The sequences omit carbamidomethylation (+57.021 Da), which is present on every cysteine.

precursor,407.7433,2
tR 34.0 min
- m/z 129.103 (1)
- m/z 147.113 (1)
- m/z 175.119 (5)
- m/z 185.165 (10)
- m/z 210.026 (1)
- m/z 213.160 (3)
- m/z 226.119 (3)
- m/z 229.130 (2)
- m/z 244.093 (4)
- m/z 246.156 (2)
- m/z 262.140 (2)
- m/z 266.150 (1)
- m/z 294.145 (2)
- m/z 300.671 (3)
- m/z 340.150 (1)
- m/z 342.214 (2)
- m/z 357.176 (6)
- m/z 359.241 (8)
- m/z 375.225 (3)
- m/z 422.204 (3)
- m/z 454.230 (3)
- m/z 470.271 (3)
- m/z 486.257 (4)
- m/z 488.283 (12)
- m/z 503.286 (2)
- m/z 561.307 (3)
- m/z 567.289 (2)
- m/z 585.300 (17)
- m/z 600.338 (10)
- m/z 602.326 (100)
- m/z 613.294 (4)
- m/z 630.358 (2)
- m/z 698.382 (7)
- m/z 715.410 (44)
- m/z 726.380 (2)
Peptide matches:
1) VLNELAR, probability 99%
PTMs: none | Precursor mass error: +1.5 ppm | Backbone bonds with an ion: 6 of 6 | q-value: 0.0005 | Protein: NADH:ubiquinone reductase (non-electrogenic) (CHLRE_16g691552v5, A0A2K3CWA6) | Position in protein: 452-458 | Protein's organism: Chlamydomonas reinhardtii | Neutral mass: 813.472 Da
Identified fragments:
- m/z 129.103 (1) unassigned
- m/z 147.113 (1) unassigned
- m/z 175.119 (5) y1
- m/z 185.165 (10) a2
- m/z 210.026 (1) unassigned
- m/z 213.160 (3) b2
- m/z 226.119 (3) unassigned
- m/z 229.130 (2) y2-NH3
- m/z 244.093 (4) internal NE
- m/z 246.156 (2) y2
- m/z 262.140 (2) unassigned
- m/z 266.150 (1) unassigned
- m/z 294.145 (2) unassigned
- m/z 300.671 (3) unassigned
- m/z 340.150 (1) unassigned
- m/z 342.214 (2) y3-NH3
- m/z 357.176 (6) internal LNE
- m/z 359.241 (8) y3
- m/z 375.225 (3) unassigned
- m/z 422.204 (3) unassigned
- m/z 454.230 (3) unassigned
- m/z 470.271 (3) y4-H2O
- m/z 486.257 (4) unassigned
- m/z 488.283 (12) y4
- m/z 503.286 (2) unassigned
- m/z 561.307 (3) unassigned
- m/z 567.289 (2) unassigned
- m/z 585.300 (17) y5-NH3
- m/z 600.338 (10) unassigned
- m/z 602.326 (100) y5
- m/z 613.294 (4) unassigned
- m/z 630.358 (2) unassigned
- m/z 698.382 (7) y6-NH3
- m/z 715.410 (44) y6
- m/z 726.380 (2) unassigned

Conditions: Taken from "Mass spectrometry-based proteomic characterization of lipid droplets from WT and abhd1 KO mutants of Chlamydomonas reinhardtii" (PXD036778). The analysed material came from Chlamydomonas reinhardtii. The sample: material: isolated lipid droplets; treatment: nitrogen starvation; genotype: abhd1-1 knockout. Protein cleavage by trypsin. MS used: Q Exactive HF.